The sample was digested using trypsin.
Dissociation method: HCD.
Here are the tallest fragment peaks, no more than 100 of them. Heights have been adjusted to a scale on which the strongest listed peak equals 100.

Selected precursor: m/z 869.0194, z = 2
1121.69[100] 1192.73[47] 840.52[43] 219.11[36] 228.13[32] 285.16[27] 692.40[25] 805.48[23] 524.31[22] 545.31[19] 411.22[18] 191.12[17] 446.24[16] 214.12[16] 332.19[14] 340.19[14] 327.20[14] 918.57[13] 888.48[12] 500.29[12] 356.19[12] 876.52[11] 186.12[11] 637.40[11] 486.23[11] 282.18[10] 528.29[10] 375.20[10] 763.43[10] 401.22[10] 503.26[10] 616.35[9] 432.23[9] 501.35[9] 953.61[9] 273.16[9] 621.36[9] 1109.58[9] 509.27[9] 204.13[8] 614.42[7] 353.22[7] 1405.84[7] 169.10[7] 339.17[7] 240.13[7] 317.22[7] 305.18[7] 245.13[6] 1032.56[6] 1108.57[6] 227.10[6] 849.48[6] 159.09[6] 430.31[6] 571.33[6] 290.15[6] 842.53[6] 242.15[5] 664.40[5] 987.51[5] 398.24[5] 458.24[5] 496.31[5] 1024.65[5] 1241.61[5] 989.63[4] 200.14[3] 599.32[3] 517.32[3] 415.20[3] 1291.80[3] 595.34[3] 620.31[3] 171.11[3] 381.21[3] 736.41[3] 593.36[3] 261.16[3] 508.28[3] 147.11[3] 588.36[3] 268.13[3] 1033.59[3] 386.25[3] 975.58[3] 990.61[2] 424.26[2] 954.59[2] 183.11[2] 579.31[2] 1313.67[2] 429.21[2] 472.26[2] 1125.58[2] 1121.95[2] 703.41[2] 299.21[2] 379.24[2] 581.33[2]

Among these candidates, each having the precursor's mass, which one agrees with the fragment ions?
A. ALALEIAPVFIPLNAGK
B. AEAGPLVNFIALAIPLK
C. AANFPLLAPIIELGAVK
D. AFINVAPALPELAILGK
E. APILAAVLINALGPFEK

D, AFINVAPALPELAILGK. Tally of matched b and y ions: 2 for A, 1 for B, 4 for C, 19 for D and 3 for E.

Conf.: 99%
Peak annotations:
147.11  y(1)
169.10  internal AP
171.11  internal VA
186.12  y(2)-H2O
191.12  a(2)
200.14  internal IN-CO
204.13  y(2)
214.12  internal NV
219.11  b(2)
227.10  internal PE
228.13  internal IN
240.13  internal APA
261.16  internal FI
282.18  internal PAL
285.16  internal NVA
299.21  y(3)-H2O
317.22  y(3)
327.20  internal INV
332.19  b(3)
340.19  internal LPE
353.22  internal APAL
375.20  internal FIN
379.24  internal PALP
398.24  internal INVA
411.22  internal ALPE
429.21  b(4)-NH3
430.31  y(4)
446.24  b(4)
501.35  y(5)
508.28  internal PALPE
524.31  internal PELAI
528.29  b(5)-NH3
545.31  b(5)
588.36  y(12)-NH3^2
599.32  b(6)-NH3
614.42  y(6)
616.35  b(6)
621.36  internal PALPEL
637.40  y(13)-H2O^2
703.41  y(14)^2
840.52  y(8)
953.61  y(9)
1024.65  y(10)
1121.69  y(11)
1192.73  y(12)
1291.80  y(13)
1405.84  y(14)